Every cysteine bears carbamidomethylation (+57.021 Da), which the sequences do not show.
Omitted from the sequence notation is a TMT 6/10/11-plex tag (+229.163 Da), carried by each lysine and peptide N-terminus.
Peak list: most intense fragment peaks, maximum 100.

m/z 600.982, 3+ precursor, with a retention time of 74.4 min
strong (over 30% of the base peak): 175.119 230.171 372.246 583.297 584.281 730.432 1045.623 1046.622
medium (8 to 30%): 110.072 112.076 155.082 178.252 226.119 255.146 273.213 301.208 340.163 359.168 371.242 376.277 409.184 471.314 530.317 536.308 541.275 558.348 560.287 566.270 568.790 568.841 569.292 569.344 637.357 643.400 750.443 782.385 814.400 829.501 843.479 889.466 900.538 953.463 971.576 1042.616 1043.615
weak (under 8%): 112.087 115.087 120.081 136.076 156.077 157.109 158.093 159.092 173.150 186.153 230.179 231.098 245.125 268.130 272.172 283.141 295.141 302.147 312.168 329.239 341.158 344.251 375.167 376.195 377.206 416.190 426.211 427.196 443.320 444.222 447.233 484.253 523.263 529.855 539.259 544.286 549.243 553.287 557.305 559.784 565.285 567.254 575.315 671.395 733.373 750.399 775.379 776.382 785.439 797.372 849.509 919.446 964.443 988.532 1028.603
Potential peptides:
#1 AALEGNPHAYEFPR, confident, 99%
Modifications: only the fixed ones
Elemental formula: C79[13C]4H122N21[15N]O23
Theoretical neutral mass: 1799.9158 Da
Explained intensity: 22%
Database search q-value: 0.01
Organism: Desulfitobacterium hafniense
Residues whose order the peaks leave open: L3-G5, A9-F12
Fragment ions:
* 230.171 = cleaved tag
* 372.246 = b(2)
* 175.119 = y(1)
* 301.208 = b(1)
* 255.146 = y(2)-17
* 273.213 = a(1)
* 110.072 = imm(H)
* 643.400 = a(5)
* 782.385 = y(6)
* 785.439 = b(6)
* 344.251 = a(2)
* 136.076 = imm(Y)
* 158.093 = y(1)-17
* 919.446 = y(7)
* 272.172 = y(2)
* 112.087 = imm(R-17)
* 120.081 = imm(F)
* 671.395 = b(5)
* 157.109 = y(1)-18

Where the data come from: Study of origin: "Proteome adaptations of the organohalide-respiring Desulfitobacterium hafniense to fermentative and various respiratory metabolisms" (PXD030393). Source organism: Desulfitobacterium hafniense DCB-2. Sample details: strain: DCB-2; material: cells; extract: OFF-Gel peptide fraction; fraction: 04. The protease used was trypsin. Measured on Orbitrap Fusion Lumos (HCD).